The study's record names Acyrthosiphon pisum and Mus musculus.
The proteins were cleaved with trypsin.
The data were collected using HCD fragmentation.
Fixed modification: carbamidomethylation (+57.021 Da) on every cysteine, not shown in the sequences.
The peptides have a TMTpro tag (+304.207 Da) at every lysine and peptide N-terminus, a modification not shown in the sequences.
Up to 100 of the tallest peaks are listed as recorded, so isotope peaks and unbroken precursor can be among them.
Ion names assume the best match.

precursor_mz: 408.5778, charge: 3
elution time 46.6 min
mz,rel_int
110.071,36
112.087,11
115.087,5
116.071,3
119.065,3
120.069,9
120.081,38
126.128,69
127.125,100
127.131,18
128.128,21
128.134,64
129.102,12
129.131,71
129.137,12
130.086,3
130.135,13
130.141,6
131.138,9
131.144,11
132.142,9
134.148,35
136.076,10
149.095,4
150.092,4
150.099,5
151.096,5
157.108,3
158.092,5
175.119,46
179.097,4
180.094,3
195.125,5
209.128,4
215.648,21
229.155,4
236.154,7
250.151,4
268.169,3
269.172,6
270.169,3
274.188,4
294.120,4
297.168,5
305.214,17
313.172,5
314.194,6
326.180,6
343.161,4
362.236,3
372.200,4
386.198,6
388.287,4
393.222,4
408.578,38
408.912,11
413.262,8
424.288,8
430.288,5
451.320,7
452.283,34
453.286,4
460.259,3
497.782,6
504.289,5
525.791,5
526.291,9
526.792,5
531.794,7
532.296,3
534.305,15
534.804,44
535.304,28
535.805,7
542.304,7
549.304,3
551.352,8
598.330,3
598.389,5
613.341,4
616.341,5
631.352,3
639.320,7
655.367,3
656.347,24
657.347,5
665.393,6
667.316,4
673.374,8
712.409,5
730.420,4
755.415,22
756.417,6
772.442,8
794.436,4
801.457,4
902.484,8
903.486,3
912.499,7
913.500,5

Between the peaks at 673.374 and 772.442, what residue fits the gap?
Here the gap is 99.068, a match for valine (V) with its residue mass of 99.068.

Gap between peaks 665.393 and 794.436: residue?
A residue mass of 129.043, that of glutamate (E), matches the observed gap of 129.043.

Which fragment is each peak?
- 175.119: y1 +R
- 430.288: y3 +VR
- 215.648: y3 2+
- 673.374: y5 +NE
- 772.442: y6 +V
- 452.283: b1 +F
- 551.352: b2 +V
- 665.393: b3 +N
- 794.436: b4 +E
- 157.108: y1-H2O
- 158.092: y1-NH3
- 314.194: y2-NH3
- 413.262: y3-NH3
- 542.304: y4-NH3
- 655.367: y5-H2O
- 656.347: y5-NH3
- 755.415: y6-NH3
- 424.288: a1
- 408.578: precursor 3+
- 343.161: int. VNE
- 112.087: R-NH3 immonium
- 120.081: F immonium
- 305.214: cleaved tag
- 126.128: reporter ion
- 127.125: reporter ion
- 127.131: reporter ion
- 128.128: reporter ion
- 128.134: reporter ion
- 129.131: reporter ion
- 129.137: reporter ion
- 130.135: reporter ion
- 130.141: reporter ion
- 131.138: reporter ion
- 131.144: reporter ion
- 132.142: reporter ion
- 134.148: reporter ion
- 408.912: precursor 3+ isotope
- 453.286: b1 isotope
- 657.347: y5-NH3 isotope
- 756.417: y6-NH3 isotope

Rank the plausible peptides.
FVNEVRR
How sure: 98%
Next best: n/a

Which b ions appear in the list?
b1, b2, b3 and b4.

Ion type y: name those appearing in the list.
y1, y3, y5 and y6.